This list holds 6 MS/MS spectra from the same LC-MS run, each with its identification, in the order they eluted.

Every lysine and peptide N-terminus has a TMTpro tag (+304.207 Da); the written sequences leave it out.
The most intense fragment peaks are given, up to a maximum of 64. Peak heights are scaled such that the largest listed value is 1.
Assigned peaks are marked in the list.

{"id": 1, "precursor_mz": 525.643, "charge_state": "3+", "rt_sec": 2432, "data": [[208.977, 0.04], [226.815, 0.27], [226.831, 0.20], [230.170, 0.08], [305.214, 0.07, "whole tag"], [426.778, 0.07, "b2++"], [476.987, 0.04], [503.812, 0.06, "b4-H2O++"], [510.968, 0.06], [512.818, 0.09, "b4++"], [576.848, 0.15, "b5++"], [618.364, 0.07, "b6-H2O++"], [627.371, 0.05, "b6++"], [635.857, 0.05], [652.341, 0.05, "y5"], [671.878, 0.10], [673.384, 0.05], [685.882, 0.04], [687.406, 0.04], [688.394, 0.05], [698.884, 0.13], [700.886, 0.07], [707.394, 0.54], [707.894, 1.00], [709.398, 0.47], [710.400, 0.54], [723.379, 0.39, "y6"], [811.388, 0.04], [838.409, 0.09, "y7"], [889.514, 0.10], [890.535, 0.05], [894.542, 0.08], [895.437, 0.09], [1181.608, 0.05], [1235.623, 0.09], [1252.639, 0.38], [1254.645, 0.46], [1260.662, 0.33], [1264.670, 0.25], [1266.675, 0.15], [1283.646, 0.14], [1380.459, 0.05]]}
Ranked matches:
1. KDATQTFR (high)
Modifications: only the fixed ones
Measured neutral mass: 1573.907 Da

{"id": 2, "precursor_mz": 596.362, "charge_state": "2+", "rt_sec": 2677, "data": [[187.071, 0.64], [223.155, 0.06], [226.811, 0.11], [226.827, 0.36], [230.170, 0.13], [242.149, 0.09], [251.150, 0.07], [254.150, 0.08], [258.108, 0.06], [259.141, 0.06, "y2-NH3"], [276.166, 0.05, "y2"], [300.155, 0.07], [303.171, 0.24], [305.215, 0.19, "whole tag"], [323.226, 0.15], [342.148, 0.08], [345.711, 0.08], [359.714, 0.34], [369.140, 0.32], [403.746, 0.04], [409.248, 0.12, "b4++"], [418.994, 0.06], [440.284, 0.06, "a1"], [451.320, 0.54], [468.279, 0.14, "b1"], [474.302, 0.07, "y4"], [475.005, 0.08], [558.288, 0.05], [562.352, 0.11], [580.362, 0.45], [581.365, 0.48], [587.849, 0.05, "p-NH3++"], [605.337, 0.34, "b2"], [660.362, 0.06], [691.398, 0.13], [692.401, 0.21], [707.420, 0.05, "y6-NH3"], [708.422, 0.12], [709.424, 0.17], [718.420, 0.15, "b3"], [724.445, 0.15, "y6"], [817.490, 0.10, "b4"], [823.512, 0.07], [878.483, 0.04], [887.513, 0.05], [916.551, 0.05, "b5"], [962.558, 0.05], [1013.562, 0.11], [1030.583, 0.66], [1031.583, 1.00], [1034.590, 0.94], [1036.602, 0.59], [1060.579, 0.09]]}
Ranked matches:
1. YHIVVTR (high)
Modifications: only the fixed ones
Measured neutral mass: 1190.709 Da

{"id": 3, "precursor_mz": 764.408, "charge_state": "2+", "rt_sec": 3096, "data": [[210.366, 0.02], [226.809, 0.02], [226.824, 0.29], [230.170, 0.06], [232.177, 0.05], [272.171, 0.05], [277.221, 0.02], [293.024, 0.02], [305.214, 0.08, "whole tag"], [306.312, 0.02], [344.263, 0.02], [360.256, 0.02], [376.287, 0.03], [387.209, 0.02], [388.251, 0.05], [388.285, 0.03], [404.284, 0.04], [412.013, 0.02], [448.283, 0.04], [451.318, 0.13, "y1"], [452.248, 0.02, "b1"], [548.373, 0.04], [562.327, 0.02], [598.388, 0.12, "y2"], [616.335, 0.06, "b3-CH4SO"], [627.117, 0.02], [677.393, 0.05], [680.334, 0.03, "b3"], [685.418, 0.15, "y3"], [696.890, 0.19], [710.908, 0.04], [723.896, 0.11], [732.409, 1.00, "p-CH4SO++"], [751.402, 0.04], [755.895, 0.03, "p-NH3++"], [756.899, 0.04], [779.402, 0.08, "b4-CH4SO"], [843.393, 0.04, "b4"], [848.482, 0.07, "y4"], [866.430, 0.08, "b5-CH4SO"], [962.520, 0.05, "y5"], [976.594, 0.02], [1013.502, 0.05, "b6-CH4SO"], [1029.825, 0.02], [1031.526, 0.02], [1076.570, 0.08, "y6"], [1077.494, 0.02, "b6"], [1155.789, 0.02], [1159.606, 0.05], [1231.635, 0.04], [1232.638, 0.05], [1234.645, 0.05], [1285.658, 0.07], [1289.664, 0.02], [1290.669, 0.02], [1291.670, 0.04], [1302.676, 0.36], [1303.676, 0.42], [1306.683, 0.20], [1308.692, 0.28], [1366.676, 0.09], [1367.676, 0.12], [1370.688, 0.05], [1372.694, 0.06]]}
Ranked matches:
1. M(ox)NNYSFK (high)
Modifications: oxidation on M1
Measured neutral mass: 1526.801 Da

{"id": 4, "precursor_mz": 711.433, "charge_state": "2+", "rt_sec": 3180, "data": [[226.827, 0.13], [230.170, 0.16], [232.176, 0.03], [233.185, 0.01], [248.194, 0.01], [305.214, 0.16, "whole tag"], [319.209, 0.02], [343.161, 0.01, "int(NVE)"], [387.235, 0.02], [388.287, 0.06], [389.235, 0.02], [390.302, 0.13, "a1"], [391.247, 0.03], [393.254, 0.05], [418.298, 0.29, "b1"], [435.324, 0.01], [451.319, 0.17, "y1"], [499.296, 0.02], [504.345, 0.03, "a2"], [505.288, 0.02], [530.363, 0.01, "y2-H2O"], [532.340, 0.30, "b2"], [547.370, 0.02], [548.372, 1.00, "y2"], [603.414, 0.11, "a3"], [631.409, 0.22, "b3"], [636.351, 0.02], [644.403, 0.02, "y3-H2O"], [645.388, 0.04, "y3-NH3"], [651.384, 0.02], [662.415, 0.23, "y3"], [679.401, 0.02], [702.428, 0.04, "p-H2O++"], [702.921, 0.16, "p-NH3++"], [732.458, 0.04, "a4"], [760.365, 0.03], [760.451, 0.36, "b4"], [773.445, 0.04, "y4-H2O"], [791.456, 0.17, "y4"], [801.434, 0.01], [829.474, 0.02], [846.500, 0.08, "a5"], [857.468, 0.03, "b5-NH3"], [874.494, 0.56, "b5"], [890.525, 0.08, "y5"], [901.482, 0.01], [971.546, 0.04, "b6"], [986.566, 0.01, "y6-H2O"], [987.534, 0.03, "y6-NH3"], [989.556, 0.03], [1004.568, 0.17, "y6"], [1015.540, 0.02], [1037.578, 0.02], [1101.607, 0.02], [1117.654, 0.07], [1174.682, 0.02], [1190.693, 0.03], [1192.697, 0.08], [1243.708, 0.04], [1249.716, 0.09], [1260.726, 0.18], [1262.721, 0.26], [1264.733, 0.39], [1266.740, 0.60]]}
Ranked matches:
1. LNVENPK (very high)
Modifications: only the fixed ones
Measured neutral mass: 1420.851 Da

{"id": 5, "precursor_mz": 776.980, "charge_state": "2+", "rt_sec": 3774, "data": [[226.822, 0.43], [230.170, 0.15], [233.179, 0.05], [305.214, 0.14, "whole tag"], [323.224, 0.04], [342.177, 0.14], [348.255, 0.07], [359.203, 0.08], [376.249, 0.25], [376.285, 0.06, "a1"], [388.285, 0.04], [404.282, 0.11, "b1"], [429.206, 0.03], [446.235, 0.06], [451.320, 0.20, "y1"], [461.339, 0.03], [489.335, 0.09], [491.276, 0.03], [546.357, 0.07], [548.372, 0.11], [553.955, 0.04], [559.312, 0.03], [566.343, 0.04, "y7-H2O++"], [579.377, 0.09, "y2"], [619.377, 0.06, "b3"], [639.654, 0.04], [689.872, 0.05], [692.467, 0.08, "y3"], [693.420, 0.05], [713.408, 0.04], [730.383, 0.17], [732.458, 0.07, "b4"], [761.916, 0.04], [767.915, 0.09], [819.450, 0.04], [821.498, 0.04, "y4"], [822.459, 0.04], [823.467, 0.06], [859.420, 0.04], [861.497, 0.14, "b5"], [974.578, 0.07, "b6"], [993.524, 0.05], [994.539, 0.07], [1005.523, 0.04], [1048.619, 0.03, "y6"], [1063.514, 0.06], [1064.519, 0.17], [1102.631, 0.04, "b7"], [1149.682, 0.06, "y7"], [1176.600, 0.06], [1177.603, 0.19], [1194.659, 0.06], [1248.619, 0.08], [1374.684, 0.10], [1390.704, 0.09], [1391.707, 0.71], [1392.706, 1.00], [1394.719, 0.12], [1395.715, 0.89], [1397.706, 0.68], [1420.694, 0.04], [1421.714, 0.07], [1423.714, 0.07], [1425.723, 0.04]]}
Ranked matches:
1. VTNLEIQK (high)
Modifications: only the fixed ones
Measured neutral mass: 1551.945 Da
Further peaks fit a co-eluting peptide: ALGFEGNLSPSR (2+, m/z 776.43): y3 359.20, y4 446.24, b2 489.34, b3 546.36, b4 693.42, y7 730.38, y8 859.42, y10 1063.51, y11 1176.60

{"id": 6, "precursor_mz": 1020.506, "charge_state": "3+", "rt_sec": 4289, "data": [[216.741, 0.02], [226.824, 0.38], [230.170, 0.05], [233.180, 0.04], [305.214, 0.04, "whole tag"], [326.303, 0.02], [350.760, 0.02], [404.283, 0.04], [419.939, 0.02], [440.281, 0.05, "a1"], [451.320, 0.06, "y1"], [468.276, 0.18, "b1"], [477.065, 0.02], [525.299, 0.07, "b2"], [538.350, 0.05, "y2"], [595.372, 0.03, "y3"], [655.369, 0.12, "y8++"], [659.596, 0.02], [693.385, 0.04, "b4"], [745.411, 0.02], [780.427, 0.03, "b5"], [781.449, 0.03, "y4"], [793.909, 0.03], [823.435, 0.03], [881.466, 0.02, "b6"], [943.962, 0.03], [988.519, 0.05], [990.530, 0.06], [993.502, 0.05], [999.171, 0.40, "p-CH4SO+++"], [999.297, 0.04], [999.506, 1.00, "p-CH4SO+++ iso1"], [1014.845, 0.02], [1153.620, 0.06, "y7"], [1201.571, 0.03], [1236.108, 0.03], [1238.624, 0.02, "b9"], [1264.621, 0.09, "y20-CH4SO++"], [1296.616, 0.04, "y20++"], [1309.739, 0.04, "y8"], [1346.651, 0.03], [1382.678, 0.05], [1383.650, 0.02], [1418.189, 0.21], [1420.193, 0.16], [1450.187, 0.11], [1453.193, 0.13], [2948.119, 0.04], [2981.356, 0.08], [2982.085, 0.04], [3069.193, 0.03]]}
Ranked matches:
1. YGPASTVEESM(ox)YDRPFQWGSK (very high)
Modifications: oxidation on M11
Measured neutral mass: 3058.496 Da

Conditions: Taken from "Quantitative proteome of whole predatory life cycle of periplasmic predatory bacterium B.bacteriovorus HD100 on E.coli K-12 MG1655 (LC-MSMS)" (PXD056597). Sample origin: Bdellovibrio bacteriovorus HD100. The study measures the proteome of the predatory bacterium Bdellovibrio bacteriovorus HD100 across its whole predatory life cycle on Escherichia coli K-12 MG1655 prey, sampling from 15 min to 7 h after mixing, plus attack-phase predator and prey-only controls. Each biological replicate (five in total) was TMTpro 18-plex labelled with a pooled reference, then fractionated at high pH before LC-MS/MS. Experimental condition: strain: HD100 and K-12 MG1655; material: cell pellet; genotype: wild type; medium: Ca/HEPES buffer. Digest: trypsin. The measurements were made on Orbitrap Fusion Lumos.